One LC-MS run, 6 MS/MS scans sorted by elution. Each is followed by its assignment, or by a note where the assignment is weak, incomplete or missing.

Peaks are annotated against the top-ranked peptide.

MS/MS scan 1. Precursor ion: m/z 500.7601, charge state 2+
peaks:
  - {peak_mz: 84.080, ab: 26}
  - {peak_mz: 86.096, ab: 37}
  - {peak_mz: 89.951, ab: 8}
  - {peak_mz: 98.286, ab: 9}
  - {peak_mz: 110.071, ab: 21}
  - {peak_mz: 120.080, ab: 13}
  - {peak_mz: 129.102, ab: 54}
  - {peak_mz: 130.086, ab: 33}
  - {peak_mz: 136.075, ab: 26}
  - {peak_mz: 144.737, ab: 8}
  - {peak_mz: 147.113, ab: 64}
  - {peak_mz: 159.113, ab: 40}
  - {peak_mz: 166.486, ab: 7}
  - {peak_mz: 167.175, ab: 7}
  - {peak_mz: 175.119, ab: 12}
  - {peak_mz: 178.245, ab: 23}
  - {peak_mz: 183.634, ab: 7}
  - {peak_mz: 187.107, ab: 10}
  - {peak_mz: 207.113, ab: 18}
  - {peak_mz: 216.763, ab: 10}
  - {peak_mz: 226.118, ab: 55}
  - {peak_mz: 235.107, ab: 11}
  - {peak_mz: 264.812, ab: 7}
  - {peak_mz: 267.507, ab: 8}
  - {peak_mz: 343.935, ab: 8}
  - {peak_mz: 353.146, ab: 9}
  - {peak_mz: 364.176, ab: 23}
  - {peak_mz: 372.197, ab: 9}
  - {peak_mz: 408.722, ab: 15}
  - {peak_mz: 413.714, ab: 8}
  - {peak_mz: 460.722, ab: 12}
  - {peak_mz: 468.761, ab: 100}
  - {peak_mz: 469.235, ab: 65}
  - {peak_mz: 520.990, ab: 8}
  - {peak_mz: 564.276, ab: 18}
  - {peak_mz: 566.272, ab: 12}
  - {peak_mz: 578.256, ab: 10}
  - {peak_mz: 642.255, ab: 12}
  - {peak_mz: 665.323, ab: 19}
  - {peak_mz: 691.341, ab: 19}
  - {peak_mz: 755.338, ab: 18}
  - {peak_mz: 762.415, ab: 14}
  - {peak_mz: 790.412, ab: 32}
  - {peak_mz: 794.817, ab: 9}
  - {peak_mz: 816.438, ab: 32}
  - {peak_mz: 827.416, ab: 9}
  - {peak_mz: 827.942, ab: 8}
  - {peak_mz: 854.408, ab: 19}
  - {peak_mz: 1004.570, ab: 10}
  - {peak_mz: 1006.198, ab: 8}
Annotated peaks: no ion series assigned
Top hit: no reliable match

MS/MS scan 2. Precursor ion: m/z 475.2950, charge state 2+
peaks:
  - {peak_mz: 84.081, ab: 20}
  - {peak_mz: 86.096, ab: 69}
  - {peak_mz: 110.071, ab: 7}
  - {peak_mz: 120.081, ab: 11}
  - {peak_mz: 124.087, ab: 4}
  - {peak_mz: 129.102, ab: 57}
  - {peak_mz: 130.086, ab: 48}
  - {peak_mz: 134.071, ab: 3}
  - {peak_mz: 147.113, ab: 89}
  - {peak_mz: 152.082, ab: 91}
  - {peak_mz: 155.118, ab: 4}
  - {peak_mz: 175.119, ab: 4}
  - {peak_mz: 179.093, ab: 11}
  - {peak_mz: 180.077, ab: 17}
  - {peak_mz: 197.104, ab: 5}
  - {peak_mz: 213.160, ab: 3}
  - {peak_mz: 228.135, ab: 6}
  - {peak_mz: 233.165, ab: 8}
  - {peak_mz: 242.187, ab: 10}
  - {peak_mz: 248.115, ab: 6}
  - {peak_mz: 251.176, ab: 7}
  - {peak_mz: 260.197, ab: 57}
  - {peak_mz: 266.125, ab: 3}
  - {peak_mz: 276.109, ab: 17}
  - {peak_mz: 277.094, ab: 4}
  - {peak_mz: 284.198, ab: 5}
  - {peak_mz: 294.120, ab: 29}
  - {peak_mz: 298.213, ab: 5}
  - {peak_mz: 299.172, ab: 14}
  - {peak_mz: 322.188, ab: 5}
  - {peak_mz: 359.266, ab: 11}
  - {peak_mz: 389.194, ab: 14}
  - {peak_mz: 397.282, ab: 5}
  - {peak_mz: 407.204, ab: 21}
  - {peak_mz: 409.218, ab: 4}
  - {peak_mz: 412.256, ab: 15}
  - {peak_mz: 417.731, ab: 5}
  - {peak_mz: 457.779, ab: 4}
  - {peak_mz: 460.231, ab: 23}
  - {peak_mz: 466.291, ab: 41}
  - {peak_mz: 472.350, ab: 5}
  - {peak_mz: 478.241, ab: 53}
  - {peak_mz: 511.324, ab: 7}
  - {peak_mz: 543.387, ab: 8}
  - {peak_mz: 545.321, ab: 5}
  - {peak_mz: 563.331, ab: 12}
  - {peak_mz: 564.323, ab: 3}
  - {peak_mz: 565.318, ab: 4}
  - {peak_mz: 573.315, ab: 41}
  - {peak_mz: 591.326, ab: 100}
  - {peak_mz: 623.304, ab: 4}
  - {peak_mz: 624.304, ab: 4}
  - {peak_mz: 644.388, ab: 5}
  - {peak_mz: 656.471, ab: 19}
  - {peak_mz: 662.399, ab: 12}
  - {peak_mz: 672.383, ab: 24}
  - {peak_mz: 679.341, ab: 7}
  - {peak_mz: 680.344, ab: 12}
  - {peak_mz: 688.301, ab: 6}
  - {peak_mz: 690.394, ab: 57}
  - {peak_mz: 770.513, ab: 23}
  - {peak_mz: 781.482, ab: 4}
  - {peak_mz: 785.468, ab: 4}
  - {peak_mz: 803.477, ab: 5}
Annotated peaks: no ion series assigned
Top hit: no reliable match

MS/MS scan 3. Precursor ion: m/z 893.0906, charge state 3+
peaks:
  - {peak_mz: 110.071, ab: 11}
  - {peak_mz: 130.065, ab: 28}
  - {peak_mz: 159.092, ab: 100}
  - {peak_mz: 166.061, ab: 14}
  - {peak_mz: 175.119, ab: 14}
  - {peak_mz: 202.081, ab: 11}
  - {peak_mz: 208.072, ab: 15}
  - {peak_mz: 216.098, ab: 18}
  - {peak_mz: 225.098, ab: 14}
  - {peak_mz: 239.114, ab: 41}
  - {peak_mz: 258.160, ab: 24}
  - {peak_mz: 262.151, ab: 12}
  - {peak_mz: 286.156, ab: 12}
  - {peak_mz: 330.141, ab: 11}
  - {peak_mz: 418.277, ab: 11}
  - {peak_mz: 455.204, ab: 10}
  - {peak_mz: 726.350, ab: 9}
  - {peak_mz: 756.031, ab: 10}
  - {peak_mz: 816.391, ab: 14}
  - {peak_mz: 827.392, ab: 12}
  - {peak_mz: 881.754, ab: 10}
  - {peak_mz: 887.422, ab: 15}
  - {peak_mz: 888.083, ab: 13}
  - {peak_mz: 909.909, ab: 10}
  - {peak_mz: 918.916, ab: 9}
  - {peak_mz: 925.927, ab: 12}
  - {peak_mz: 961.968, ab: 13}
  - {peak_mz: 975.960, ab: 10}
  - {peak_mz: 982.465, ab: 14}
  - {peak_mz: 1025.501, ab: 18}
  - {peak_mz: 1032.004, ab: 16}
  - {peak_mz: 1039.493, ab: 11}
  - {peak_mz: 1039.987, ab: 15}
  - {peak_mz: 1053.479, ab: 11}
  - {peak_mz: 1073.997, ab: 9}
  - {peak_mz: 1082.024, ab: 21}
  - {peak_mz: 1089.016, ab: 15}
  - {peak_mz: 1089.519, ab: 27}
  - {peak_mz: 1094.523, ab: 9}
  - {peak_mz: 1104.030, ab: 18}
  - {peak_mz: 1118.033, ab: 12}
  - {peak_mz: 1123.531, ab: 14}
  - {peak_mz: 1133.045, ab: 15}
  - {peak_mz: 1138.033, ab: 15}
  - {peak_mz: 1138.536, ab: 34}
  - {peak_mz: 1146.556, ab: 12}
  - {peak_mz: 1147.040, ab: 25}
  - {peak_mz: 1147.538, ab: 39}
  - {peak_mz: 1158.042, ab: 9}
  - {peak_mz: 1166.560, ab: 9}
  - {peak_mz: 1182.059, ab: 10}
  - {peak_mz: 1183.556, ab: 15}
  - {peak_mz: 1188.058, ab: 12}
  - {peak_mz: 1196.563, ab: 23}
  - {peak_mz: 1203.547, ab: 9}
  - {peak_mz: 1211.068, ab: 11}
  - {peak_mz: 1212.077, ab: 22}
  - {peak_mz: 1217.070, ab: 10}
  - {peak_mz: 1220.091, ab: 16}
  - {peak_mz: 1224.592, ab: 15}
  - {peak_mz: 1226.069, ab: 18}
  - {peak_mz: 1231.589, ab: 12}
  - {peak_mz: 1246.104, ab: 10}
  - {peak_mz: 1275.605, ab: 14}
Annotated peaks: no ion series assigned
Top hit: no confident match

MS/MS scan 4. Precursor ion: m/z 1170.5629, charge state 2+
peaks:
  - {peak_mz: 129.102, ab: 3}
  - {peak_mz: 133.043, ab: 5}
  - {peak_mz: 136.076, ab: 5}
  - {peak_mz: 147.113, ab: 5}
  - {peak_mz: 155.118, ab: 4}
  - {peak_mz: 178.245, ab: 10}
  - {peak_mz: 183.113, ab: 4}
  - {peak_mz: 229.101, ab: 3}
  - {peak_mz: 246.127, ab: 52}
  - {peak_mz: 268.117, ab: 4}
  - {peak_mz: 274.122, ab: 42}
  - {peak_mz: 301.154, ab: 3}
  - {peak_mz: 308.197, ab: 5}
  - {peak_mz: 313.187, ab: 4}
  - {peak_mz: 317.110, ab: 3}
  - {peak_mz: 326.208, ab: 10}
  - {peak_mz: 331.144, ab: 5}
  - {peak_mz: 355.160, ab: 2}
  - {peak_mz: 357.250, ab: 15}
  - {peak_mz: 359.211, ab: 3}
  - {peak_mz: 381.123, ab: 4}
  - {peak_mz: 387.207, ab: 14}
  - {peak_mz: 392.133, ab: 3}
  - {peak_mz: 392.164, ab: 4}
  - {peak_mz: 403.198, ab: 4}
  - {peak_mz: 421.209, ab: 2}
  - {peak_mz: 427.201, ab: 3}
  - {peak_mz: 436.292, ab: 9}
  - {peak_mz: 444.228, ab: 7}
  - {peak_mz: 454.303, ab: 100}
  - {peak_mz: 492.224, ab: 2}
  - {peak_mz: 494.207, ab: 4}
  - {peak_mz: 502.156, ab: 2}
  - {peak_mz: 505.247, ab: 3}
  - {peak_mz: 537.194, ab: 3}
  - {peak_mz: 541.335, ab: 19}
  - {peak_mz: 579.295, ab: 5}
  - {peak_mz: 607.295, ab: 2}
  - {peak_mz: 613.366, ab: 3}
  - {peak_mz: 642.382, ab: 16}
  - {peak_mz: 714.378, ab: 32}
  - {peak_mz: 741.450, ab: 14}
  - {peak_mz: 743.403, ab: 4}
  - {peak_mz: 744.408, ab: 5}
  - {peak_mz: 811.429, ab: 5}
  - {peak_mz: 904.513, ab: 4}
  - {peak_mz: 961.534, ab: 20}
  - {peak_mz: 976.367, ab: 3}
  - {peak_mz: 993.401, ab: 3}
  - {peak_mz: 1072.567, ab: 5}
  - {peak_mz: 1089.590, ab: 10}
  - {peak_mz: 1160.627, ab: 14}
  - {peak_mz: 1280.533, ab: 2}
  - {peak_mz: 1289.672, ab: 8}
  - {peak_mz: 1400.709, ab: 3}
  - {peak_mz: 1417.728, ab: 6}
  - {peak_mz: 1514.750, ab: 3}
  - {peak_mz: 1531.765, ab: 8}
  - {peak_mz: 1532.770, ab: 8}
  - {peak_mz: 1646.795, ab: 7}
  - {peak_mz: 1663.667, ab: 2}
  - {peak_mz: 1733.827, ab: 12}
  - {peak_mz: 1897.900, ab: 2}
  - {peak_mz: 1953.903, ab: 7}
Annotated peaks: no ion series assigned
Top hit: no confident match

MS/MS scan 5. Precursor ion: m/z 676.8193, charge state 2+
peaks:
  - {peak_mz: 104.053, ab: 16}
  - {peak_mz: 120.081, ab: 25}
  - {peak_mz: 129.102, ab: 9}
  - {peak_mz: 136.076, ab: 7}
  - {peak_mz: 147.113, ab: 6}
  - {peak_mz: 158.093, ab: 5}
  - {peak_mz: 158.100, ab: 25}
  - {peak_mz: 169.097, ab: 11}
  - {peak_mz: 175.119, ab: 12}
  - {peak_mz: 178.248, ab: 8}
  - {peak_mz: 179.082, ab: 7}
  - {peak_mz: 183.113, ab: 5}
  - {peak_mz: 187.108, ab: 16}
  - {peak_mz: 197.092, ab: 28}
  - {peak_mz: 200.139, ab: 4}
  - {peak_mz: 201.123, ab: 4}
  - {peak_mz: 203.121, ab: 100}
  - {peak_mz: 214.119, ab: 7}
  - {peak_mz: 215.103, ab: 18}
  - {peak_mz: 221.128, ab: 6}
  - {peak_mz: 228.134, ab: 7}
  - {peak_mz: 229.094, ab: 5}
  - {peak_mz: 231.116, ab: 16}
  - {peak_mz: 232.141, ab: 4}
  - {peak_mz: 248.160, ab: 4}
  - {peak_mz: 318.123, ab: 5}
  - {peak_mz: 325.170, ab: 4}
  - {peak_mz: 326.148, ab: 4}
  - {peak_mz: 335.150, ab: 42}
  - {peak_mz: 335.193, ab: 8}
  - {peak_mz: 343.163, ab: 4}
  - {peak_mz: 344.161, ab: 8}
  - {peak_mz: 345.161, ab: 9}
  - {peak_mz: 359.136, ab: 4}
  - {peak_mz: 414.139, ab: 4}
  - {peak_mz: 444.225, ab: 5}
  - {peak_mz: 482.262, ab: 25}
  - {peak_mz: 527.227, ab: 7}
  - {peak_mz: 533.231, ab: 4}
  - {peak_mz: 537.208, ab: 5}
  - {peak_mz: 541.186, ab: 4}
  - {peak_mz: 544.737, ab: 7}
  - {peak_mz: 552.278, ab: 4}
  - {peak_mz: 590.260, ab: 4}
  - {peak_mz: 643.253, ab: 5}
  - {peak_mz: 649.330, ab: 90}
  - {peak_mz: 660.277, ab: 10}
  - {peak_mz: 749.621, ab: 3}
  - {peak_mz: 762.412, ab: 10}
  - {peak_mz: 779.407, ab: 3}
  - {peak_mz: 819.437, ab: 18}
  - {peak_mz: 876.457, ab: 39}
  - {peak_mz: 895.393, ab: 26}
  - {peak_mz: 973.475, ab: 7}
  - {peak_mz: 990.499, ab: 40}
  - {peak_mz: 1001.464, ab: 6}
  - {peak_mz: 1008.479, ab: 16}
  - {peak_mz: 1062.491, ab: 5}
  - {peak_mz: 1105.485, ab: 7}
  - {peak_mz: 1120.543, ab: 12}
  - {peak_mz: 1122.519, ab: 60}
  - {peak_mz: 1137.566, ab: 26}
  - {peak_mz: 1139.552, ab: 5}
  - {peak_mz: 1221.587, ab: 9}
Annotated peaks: no ion series assigned
Top hit: no reliable match

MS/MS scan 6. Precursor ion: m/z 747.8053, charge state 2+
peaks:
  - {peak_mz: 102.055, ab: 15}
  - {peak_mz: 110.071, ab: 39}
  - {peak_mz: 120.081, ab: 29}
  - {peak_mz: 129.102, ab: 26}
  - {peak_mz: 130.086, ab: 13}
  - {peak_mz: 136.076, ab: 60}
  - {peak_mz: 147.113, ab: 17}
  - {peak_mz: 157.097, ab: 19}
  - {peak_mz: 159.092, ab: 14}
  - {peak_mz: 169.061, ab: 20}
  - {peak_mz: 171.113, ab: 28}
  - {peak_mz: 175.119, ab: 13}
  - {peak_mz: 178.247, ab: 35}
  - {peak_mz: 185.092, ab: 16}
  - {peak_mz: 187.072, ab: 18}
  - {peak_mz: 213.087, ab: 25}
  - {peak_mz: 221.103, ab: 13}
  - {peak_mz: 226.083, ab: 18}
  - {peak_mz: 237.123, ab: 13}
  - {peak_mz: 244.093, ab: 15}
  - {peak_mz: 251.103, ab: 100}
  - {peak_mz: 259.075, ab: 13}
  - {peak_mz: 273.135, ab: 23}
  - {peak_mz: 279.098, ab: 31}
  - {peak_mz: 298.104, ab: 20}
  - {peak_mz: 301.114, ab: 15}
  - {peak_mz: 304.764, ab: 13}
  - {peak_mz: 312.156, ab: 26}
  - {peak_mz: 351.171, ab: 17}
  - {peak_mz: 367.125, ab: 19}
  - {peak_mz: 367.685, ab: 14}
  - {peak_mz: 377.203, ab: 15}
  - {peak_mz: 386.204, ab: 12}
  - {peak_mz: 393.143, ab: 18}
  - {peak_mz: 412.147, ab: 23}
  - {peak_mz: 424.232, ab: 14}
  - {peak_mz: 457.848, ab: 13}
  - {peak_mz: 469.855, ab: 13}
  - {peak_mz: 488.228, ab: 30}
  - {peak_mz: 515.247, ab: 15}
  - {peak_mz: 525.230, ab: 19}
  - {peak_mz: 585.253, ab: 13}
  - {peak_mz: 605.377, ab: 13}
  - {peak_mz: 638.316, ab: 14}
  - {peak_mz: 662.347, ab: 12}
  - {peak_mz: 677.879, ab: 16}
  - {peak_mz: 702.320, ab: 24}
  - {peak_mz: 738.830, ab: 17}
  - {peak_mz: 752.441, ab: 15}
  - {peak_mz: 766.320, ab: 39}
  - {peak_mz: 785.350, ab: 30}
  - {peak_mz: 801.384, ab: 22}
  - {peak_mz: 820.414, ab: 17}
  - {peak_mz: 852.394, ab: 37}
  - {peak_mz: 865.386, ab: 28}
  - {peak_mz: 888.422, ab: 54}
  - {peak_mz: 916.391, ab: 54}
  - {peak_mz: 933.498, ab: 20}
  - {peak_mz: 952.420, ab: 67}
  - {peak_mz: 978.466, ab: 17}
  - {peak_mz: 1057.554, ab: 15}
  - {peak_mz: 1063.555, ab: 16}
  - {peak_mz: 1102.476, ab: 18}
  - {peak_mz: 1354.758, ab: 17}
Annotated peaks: no ion series assigned
Top hit: not identified

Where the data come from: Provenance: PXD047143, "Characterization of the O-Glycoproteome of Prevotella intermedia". Species of origin: Prevotella intermedia ATCC 25611 = DSM 20706. Conditions of this sample: strain: ATCC 25611. Protein digestion was performed with trypsin. What were the spectra measured on? Orbitrap Fusion Lumos.